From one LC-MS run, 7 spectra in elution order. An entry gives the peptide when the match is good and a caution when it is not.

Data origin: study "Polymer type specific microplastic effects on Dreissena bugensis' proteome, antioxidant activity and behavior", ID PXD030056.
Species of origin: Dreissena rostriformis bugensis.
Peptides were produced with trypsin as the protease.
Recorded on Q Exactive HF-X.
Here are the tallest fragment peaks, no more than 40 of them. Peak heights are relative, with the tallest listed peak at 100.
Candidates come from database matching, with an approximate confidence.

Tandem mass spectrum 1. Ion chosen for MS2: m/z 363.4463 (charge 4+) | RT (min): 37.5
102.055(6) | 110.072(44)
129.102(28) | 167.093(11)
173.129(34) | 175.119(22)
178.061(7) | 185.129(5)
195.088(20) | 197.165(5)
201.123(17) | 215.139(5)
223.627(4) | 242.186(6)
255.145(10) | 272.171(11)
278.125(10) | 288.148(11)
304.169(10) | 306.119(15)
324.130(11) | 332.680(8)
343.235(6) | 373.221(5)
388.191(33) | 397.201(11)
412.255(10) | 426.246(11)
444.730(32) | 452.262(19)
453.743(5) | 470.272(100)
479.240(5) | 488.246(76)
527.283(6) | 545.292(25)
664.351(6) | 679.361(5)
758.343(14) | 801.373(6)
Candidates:
#1 KLSSD[Methyl]LEGHPTPR (confidence 75%)
Assigned peaks:
m/z 470.272: y4
m/z 110.072: imm H
m/z 173.129: internal LS-CO
m/z 388.191: y7-H2O²⁺
m/z 545.292: b5
m/z 175.119: y1
m/z 195.088: internal GH
m/z 452.262: y4-H2O
m/z 201.123: internal LS
m/z 306.119: internal EGH-H2O
m/z 324.130: internal EGH
m/z 397.201: y7²⁺
m/z 167.093: internal GH-CO
m/z 272.171: y2
m/z 304.169: y5²⁺
m/z 255.145: y2-NH3
m/z 332.680: y6²⁺
m/z 242.186: b2
m/z 664.351: y6
m/z 102.055: imm E
m/z 527.283: b5-H2O
m/z 453.743: y8²⁺
m/z 373.221: y3

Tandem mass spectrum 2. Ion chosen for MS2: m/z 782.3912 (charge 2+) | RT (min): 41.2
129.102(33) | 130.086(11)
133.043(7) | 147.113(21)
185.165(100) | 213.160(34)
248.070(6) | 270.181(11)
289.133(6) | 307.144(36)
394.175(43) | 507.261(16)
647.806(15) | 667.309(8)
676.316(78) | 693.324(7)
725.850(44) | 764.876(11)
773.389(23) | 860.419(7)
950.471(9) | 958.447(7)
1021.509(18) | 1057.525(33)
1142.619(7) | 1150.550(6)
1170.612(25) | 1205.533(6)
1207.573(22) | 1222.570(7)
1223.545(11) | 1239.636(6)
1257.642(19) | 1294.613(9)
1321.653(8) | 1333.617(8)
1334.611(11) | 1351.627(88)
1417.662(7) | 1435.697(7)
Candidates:
#1 LVGSGEATRGEISC[Carbamidomethyl]K (confidence 75%)
Assigned peaks:
m/z 185.165: a2
m/z 1351.627: y13
m/z 676.316: y13²⁺
m/z 725.850: y14²⁺
m/z 394.175: y3
m/z 307.144: y2
m/z 213.160: b2
m/z 129.102: y1-H2O
m/z 1057.525: b11
m/z 1170.612: b12
m/z 773.389: parent-H2O²⁺
m/z 1207.573: y11
m/z 147.113: y1
m/z 1257.642: b13
m/z 1021.509: y9
m/z 507.261: y4
m/z 647.806: y12²⁺
m/z 130.086: y1-NH3
m/z 1334.611: y13-NH3
m/z 270.181: b3
m/z 1294.613: y12
m/z 950.471: y8
m/z 667.309: y13-H2O²⁺
m/z 1333.617: y13-H2O
m/z 1417.662: b14
m/z 693.324: y6
m/z 133.043: imm C(cam)
m/z 1142.619: a12
m/z 248.070: internal SC[Carbamidomethyl]
m/z 1239.636: b13-H2O
m/z 289.133: y2-H2O
m/z 1150.550: y10

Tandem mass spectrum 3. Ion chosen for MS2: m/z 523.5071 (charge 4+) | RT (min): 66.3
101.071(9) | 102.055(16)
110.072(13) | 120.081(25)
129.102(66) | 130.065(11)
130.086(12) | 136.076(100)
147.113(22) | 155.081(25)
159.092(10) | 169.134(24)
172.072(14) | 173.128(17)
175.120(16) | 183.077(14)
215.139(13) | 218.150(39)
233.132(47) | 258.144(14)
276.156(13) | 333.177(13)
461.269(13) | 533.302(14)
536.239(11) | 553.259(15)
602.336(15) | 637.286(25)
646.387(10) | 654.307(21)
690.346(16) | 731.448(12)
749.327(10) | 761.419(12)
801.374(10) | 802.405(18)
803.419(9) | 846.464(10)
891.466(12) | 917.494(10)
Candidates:
#1 M[Oxidation]IYGNYETGKDDLIKDAK via the M+1 peak (confidence 80%)
#2 M[Oxidation]IYGN[Deamidated]YETGKDDLIKDAK (confidence 5%)
A deamidated peptide is hard to tell from a heavier isotope of the unmodified one.
Assigned peaks, assuming the first:
m/z 136.076: imm Y
m/z 129.102: y1-H2O
m/z 233.132: a2
m/z 218.150: y2
m/z 147.113: y1
m/z 102.055: imm E
m/z 602.336: y11²⁺
m/z 333.177: y3
m/z 461.269: y4
m/z 130.086: y1-NH3
m/z 917.494: y8

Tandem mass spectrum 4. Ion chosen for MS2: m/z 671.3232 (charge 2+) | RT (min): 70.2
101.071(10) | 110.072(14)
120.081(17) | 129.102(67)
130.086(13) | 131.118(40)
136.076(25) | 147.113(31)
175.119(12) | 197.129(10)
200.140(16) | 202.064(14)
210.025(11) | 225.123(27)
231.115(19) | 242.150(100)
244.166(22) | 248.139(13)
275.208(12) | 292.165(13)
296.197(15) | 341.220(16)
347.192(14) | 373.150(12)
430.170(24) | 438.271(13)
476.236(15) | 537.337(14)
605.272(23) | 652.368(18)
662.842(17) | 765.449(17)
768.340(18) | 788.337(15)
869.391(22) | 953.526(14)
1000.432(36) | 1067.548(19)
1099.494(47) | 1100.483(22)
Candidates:
#1 IQVMTYEEAEK via the M+1 peak (confidence 99%)
Chemical formula: C58H93N13O21S | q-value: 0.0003
Assigned peaks:
m/z 242.150: b2
m/z 129.102: y1-H2O
m/z 1099.494: y9
m/z 1000.432: y8
m/z 147.113: y1
m/z 225.123: b2-NH3
m/z 136.076: imm Y
m/z 605.272: y5
m/z 869.391: y7
m/z 231.115: internal VM
m/z 768.340: y6
m/z 341.220: b3
m/z 476.236: y4
m/z 347.192: y3
m/z 130.086: y1-NH3
m/z 101.071: imm Q

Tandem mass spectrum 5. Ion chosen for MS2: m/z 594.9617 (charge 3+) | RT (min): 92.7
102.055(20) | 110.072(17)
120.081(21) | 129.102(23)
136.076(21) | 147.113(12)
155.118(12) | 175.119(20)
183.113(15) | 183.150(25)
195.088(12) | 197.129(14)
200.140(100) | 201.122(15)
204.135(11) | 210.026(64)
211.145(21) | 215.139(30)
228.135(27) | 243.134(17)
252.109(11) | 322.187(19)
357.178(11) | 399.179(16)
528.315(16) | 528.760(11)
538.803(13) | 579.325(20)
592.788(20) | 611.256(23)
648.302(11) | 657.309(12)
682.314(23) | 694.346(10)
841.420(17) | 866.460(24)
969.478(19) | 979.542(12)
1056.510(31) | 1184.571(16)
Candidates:
#1 NIQ[Deamidated]IEGASGAFDKEFR (confidence 70%)
#2 N[Deamidated]IQIEGASGAFDKEFR (confidence 15%)
Assigned peaks, assuming the first:
m/z 200.140: a2
m/z 1056.510: y9
m/z 215.139: internal IQ[Deamidated]-CO
m/z 228.135: b2
m/z 120.081: imm F
m/z 102.055: imm E
m/z 579.325: y4
m/z 175.119: y1
m/z 592.788: y11²⁺
m/z 322.187: y2
m/z 969.478: y8
m/z 841.420: y6
m/z 243.134: internal IQ[Deamidated]
m/z 1184.571: y11
m/z 657.309: y12²⁺
m/z 357.178: b3
m/z 528.760: y9²⁺
m/z 648.302: y12-H2O²⁺
m/z 694.346: y5

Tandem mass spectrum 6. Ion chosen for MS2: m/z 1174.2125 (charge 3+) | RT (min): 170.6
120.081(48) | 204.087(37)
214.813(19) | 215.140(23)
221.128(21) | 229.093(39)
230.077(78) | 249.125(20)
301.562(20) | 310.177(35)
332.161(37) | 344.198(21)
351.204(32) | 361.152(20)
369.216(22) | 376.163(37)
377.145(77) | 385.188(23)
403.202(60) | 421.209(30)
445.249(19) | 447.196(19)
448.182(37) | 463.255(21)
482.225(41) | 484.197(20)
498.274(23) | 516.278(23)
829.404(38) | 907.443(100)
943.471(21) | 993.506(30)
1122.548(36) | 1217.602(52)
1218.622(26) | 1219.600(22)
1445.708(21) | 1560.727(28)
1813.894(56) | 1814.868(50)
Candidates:
#1 N[Deamidated]NFALGYSADDFTLNANVNDLQEFQSSIFHK (confidence 25%)
#2 NN[Deamidated]FALGYSADDFTLNANVNDLQEFQSSIFHK (confidence 20%)
The peaks do not settle the modification site.
Assigned peaks, assuming the first:
m/z 230.077: b2
m/z 377.145: b3
m/z 120.081: imm F
m/z 448.182: b4
m/z 1122.548: y9
m/z 421.209: internal LGYS
m/z 993.506: y8

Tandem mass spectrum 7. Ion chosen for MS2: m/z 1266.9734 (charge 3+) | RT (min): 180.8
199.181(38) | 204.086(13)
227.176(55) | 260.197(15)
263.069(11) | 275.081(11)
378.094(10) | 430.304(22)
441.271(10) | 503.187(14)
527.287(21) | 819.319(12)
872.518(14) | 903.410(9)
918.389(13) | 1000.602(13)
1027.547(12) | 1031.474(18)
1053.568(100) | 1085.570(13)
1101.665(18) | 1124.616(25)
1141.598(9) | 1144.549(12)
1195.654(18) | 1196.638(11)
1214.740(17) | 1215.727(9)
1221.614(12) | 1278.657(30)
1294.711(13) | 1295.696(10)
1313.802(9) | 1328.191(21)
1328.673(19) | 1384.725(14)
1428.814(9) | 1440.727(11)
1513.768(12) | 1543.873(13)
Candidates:
#1 LLVDMDAEQLVN[Deamidated]C[Carbamidomethyl]IDFSYIEDVLTKEEAIGILK via the M+1 peak (confidence 60%)
#2 LLVDMDAEQ[Deamidated]LVNC[Carbamidomethyl]IDFSYIEDVLTKEEAIGILK via the M+1 peak (confidence 15%)
#3 LLVDMDAEQLVNC[Carbamidomethyl]IDFSYIEDVLTKEEAIGILK via the M+2 peak (confidence 15%)
A deamidated peptide is hard to tell from a heavier isotope of the unmodified one.
Assigned peaks, assuming the first:
m/z 227.176: b2
m/z 199.181: a2
m/z 430.304: y4
m/z 1101.665: y10
m/z 1214.740: y11
m/z 260.197: y2
m/z 872.518: y8
m/z 1000.602: y9
m/z 441.271: b4
m/z 1428.814: y13
m/z 1313.802: y12